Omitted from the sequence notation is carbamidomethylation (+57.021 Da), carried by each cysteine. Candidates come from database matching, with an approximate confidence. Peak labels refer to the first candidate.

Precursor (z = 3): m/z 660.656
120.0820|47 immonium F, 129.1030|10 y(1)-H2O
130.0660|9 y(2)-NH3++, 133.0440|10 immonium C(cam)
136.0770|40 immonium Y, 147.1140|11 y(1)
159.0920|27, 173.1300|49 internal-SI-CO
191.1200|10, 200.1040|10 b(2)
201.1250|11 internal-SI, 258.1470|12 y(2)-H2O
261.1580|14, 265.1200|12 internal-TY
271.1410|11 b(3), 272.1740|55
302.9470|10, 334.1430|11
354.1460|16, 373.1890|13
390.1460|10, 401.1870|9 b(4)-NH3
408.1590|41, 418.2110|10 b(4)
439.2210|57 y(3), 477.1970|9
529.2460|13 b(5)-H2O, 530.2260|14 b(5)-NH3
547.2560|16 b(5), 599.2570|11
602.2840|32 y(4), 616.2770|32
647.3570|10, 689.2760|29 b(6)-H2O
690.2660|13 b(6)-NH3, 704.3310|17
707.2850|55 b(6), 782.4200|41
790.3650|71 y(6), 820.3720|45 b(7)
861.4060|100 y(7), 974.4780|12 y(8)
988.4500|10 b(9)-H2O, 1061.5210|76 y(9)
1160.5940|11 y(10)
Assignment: QAAFECLVSIASTYYEK (99%)
Chemical formula: C89H134N20O29S
Theoretical neutral mass: 1978.9346 Da
Bond coverage: 13 of 16
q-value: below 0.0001
Source protein: Importin subunit beta-1 (KPNB1, Q9FJD4)
Residues: 237-253
Protein's organism: Arabidopsis thaliana
Measured neutral mass: 1978.946 Da
Order not fixed by the main ion series: Q1-A2, S12-T13, Y15-E16

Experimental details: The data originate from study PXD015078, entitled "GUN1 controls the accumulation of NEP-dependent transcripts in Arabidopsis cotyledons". The sample originates from Arabidopsis thaliana. Recorded for this sample: strain: Col-0; genotype: wild type; material: seedlings (cotyledons); treatment: lincomycin; time: 6 days after sowing; extract: soluble protein fraction. The proteins had been digested by trypsin. Tandem mass spectra were obtained on Q Exactive.